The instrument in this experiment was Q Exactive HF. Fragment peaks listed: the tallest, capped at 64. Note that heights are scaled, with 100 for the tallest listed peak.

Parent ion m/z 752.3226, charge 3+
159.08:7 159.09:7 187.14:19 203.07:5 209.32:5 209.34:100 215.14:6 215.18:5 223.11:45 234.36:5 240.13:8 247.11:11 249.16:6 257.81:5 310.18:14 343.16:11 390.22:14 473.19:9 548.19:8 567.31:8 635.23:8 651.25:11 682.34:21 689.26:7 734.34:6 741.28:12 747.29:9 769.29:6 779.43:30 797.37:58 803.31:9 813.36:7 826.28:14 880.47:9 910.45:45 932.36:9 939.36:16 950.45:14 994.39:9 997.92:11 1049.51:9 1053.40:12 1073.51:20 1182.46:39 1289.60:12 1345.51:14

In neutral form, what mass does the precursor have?
2253.946 Da, where the mass equals 3 times (m/z − 1.00728).

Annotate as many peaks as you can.
310.18 is y2+ +YK; 567.31 is y4+ +EK; 682.34 is y5+ +D; 797.37 is y6+ +D; 910.45 is y7+ +I; 1073.51 is y8+ +Y; 826.28 is b6+; 939.36 is b7+ +L; 1053.40 is b8+ +N; 1182.46 is b9+ +E; 1345.51 is b10+ +Y; 223.11 is a2+; 473.19 is internal-IDDE

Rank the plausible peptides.
SYC[Carbamidomethyl]DHYLNEYIDDEKYK (confidence 99%)

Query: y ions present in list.
y2, y4, y5, y6, y7 and y8.

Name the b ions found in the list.
b6, b7, b8, b9 and b10.

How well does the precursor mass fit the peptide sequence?
theoretical_mz=752.3248; error=-2.9 ppm.